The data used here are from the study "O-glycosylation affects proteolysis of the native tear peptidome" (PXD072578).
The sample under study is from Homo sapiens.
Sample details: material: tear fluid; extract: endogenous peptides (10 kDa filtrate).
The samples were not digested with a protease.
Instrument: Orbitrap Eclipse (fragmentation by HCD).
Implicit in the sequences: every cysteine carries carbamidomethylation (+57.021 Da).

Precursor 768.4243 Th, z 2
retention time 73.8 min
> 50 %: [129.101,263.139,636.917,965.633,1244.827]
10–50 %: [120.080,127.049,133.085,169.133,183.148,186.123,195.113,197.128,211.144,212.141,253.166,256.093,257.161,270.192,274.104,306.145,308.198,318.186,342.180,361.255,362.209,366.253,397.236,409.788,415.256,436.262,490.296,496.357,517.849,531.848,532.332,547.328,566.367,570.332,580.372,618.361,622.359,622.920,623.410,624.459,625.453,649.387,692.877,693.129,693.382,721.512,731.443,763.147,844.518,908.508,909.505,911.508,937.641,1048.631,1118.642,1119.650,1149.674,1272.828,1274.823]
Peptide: GSEITGFLLAGKPVF
Assignment confidence: 99%
Molecular formula: C73H114N16O20
Calculated mass: 1534.8395 Da
Error: -3.6 ppm
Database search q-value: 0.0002
Protein: Secretoglobin family 1D member 1 (SCGB1D1, O95968)
Protein positions: 28-42
Organism: Homo sapiens
Ions assigned: Imm-F (120.08), b2-18 (127.05), b3-18 (256.09), b3 (274.10), y3 (362.21), y4 (490.30), y5 (547.33), y6 (618.36), y7 (731.44), y8 (844.52), y10 (1048.63), y11 (1149.67)
Another precursor seems to contribute: IRILKPPFPPIPF (2+, m/z 767.98): y2 (263.14), b2 (270.19), b4 (496.36), y5 (570.33), b5 (624.46), b6 (721.51), y8 (911.51), b8 (965.63), b11 (1272.83)